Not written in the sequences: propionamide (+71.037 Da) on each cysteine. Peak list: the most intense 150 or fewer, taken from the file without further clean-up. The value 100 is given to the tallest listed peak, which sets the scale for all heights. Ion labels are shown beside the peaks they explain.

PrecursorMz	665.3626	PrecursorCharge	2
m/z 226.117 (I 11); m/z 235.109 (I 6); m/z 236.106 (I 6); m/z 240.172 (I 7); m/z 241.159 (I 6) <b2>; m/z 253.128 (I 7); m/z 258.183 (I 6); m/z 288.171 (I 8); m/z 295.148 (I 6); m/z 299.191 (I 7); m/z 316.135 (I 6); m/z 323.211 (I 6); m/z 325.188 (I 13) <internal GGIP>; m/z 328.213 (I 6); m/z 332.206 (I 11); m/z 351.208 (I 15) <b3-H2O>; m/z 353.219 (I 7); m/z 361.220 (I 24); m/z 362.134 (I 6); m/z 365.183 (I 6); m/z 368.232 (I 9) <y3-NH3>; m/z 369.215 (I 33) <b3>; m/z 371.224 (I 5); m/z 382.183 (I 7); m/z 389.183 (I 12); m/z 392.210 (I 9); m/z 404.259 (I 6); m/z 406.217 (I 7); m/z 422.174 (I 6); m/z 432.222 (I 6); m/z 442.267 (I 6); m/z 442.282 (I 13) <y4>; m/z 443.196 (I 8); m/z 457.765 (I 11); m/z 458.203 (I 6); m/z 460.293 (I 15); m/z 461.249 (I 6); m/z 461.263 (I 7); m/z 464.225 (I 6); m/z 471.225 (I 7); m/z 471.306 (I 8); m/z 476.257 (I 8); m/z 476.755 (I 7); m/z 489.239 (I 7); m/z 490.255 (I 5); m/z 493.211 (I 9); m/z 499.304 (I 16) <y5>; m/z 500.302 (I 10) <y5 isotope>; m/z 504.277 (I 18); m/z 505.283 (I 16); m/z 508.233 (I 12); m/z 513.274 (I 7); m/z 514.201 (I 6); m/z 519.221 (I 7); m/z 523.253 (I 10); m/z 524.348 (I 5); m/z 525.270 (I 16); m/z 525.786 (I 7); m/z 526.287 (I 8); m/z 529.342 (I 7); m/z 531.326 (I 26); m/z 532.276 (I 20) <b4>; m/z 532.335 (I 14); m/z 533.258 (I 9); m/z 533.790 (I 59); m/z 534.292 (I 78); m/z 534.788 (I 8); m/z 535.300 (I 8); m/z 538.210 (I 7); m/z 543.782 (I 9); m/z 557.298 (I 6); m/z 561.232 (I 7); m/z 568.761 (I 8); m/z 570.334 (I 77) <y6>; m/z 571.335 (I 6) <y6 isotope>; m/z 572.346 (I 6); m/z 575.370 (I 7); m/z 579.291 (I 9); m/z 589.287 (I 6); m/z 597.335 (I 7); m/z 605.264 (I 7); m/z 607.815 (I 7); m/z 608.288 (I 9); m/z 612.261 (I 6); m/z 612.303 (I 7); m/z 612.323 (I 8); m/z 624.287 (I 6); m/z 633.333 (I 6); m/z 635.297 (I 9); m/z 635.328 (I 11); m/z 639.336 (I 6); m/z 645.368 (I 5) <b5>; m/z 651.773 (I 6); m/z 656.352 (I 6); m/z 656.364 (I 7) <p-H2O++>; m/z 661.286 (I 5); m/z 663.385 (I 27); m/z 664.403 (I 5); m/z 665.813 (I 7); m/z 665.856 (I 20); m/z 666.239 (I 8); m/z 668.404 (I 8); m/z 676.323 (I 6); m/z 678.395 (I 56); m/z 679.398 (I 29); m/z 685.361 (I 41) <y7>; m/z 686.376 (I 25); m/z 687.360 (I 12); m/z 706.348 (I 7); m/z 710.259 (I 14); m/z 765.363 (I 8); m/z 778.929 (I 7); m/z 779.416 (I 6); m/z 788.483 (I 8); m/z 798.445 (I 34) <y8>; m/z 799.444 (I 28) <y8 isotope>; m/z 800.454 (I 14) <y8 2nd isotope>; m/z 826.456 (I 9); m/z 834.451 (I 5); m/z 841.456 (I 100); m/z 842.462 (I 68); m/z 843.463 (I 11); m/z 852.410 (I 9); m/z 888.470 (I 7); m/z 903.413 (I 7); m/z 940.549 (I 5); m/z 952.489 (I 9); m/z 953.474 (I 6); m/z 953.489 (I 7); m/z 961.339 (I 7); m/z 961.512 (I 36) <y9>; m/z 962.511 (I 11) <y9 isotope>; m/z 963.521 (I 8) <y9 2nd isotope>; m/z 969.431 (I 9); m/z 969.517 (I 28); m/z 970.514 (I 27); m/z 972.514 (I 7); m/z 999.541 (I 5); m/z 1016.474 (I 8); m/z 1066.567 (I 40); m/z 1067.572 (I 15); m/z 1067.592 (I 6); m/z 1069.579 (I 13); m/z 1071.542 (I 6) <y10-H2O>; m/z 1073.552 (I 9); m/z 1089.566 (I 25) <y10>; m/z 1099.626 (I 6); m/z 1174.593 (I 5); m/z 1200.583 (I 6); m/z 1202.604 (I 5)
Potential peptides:
* [+26.0157]-ITQYLDAGGIPR (confidence 85%)
* none of these (confidence 15%)
Mods: an acetaldehyde adduct on the N-terminus
Calculated mass: 1328.7089 Da
Intensity explained: 23%
Bonds covered: 7 of 11
From protein: Calcium/calmodulin-dependent protein kinase type II subunit alpha (CAMK2A, Q9UQM7)
Order taken from the database: I1-T2, G9-R12

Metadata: Derived from Homo sapiens. The sample: material: cerebral cortex; clinical group: Alzheimer disease; extract: sarkosyl-insoluble fraction. Proteolytic enzyme: trypsin. Spectra from timsTOF Pro.